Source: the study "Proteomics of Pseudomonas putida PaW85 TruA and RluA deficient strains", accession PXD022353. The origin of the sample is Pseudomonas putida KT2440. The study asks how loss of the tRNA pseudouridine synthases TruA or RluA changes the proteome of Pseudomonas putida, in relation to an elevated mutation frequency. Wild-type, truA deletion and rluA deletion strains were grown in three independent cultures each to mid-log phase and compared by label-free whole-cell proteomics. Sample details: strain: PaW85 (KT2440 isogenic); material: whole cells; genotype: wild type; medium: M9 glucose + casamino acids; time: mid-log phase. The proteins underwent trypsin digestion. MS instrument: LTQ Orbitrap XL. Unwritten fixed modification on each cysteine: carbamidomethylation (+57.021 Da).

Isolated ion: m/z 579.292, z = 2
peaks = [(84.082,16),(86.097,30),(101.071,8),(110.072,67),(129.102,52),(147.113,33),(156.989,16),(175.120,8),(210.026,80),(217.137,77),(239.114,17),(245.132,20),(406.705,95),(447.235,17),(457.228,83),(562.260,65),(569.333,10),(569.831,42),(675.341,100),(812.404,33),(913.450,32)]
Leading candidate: MLTHLDSQGR
Confidence: firm
Formula: C47H80N16O16S | Bonds covered: 6 of 9 | Measured neutral mass: 1156.569 Da
What each peak is: 175.12: y1, 447.24: y4, 562.26: y5, 675.34: y6, 812.40: y7, 406.71: y7^2, 913.45: y8, 457.23: y8^2, 245.13: b2, 217.14: a2, 239.11: internal TH, 86.10: Imm-L/I, 101.07: Imm-Q, 110.07: Imm-H